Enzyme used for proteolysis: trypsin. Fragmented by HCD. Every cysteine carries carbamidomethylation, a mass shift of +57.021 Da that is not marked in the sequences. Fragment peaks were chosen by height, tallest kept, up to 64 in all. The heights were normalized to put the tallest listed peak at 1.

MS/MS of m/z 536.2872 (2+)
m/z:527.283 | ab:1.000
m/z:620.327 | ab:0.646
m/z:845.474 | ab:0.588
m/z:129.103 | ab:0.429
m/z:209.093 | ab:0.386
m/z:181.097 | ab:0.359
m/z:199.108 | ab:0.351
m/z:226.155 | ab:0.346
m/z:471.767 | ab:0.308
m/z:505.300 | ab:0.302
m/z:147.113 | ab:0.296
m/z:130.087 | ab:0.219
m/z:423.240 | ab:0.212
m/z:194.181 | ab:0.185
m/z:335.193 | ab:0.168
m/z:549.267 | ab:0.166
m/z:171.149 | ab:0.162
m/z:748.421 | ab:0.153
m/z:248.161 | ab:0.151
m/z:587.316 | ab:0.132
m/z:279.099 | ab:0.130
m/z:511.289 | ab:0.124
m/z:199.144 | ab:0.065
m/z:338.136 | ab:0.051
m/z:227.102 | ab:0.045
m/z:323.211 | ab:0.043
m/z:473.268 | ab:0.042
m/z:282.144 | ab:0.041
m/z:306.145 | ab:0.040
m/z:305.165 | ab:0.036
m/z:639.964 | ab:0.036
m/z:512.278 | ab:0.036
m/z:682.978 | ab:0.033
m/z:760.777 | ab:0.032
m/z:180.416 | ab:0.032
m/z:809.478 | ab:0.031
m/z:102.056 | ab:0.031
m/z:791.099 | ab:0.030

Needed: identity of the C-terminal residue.
Lysine (K)

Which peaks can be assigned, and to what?
527.283 prec-H2O 2+, 620.327 y6, 845.474 y8, 129.103 y1-H2O, 209.093 b2-H2O, 199.108 a2, 226.155 int. PK, 471.767 y9 2+, 505.300 y5, 147.113 y1, 130.087 y1-NH3, 423.240 y8 2+, 335.193 y3, 549.267 b5-H2O, 748.421 y7, 248.161 y2, 511.289 int. PKN[Deamidated]GI, 227.102 b2, 306.145 b3-H2O, 102.056 a1

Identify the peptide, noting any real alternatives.
EPPKN[Deamidated]GISTK
Posterior probability: 99%

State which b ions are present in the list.
b2.

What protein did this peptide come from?
Complement C3 (C3, P01024), residues 780 to 789.

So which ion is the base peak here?
m/z 527.283 is due to prec-H2O 2+, that is, the whole peptide after loss of water.